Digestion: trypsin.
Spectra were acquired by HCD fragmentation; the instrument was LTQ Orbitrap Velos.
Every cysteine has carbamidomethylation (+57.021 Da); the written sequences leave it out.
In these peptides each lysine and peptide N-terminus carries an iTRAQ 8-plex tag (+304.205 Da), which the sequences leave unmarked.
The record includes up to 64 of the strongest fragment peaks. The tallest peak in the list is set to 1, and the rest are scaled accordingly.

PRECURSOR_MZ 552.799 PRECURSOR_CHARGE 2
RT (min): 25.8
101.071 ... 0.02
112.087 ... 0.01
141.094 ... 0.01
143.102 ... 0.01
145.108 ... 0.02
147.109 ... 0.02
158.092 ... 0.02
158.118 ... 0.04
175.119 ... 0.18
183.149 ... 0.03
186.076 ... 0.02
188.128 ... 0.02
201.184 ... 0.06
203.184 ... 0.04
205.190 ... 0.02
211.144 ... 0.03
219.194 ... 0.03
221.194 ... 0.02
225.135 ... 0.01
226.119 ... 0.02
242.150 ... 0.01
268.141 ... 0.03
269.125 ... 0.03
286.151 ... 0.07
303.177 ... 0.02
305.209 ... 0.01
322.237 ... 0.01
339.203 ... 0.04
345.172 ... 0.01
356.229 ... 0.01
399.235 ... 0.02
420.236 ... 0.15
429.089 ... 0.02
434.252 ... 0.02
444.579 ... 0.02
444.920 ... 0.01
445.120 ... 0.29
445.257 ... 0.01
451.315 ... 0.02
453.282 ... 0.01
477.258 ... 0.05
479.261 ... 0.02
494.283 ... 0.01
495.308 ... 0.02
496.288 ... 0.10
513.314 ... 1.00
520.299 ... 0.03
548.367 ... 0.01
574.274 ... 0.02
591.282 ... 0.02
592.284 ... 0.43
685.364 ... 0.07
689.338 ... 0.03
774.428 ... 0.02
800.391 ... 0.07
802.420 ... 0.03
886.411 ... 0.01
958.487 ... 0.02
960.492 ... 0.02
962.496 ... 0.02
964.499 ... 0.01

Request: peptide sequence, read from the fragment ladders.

Converting the precursor at m/z 552.799 (2+) to neutral mass gives 1103.583 Da.

y series, reading in from the C-terminus, initial value water plus a proton (19.018):
y1 175.119: +156.101 = R
y2 303.177: +128.058 = Q
y4 513.314: +210.137 = tentatively L/I + P, order unknown
y6 685.364: +172.050 = tentatively D + G, order unknown
Gap from the last y ion to MH+: 419.23 = D with the terminal +304.21

From a start of one proton (1.007), the b ions read from the N-terminal end:
b1 420.236: +419.229 = D with the terminal +304.21
b2 477.258: +57.022 = G
b3 592.284: +115.026 = D
b4 689.338: +97.054 = P
b5 802.420: +113.082 = L/I
Last b ion to whole peptide (MH+, less water): 284.16 = tentatively Q + R, order unknown

The spectrum matches DGDPLQR, whose calculated mass is 1103.588 Da. The ladders do not distinguish L from I.

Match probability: 99%
Fragment assignments: imm(Q) = 101.071, imm(R-17) = 112.087, y1-17 = 158.092, y1 = 175.119, internal PL-28 = 183.149, internal PL = 211.144, internal LQ = 242.150, y2-17 = 286.151, y2 = 303.177, whole tag = 305.209, internal PLQ = 339.203, y3-17 = 399.235, b1 = 420.236, b2 = 477.258, y4-18 = 495.308, y4-17 = 496.288, y4 = 513.314, b3-18 = 574.274, b3 = 592.284, y6 = 685.364, b4 = 689.338, a5 = 774.428, b5 = 802.420